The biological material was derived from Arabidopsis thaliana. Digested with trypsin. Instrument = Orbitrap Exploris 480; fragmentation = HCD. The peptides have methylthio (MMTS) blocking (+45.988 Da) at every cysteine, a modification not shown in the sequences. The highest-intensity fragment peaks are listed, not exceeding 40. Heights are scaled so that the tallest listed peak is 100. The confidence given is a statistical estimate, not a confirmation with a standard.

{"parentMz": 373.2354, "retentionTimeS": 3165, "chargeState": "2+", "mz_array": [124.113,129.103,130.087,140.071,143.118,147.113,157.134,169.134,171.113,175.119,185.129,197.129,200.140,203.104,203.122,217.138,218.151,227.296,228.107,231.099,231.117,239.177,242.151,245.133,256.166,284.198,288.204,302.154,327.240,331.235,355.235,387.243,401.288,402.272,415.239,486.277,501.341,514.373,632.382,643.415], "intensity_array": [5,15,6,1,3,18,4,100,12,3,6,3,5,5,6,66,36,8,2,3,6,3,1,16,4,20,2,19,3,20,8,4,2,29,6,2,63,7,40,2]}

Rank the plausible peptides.
1. MIVALAK | 0.95

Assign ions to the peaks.
147.11 → y1 +K
218.15 → y2 +A
331.24 → y3 +L
402.27 → y4 +A
501.34 → y5 +V
245.13 → b2 +MI
415.24 → b4 +VA
129.10 → y1-H2O
130.09 → y1-NH3
200.14 → y2-H2O
217.14 → a2
387.24 → a4
143.12 → VA-CO internal
157.13 → AL-CO internal
171.11 → VA internal
185.13 → AL internal
256.17 → ALA internal
284.20 → IVA internal
355.24 → VALA internal

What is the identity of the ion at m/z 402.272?
m/z 402.272 = y4; the last 4 residues (ALAK), charge 1+.

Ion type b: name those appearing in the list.
b2 and b4.

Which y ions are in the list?
y1, y2, y3, y4 and y5.